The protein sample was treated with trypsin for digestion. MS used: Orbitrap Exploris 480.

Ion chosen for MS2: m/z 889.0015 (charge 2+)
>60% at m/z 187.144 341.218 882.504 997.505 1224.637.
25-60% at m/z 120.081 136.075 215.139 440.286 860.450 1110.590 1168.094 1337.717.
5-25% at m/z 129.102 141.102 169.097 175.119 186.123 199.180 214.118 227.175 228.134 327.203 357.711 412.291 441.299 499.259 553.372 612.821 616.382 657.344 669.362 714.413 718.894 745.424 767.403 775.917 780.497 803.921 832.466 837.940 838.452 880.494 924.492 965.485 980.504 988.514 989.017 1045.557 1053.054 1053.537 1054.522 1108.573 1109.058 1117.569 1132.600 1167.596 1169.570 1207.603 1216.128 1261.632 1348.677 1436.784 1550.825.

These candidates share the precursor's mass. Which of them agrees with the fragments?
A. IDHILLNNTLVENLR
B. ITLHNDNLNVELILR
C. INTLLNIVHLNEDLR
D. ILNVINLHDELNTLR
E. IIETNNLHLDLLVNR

Chosen: D (ILNVINLHDELNTLR).

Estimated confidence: firm, 99%
Explained peaks: 175.119 -> y1; 616.382 -> y5; 745.424 -> y6; 860.450 -> y7; 997.505 -> y8; 499.259 -> y8++; 1110.590 -> y9; 1224.637 -> y10; 612.821 -> y10++; 1337.717 -> y11; 669.362 -> y11++; 1436.784 -> y12; 718.894 -> y12++; 1550.825 -> y13; 775.917 -> y13++; 832.466 -> y14++; 227.175 -> b2; 341.218 -> b3; 440.286 -> b4; 553.372 -> b5; 780.497 -> b7; 1207.603 -> y10-NH3; 767.403 -> y13-NH3++; 199.180 -> a2; 412.291 -> a4; 880.494 -> precursor-NH3++; 186.123 -> internal NV-CO; 187.144 -> internal TL-CO; 214.118 -> internal NV; 215.139 -> internal TL; 228.134 -> internal LN; 327.203 -> internal LNV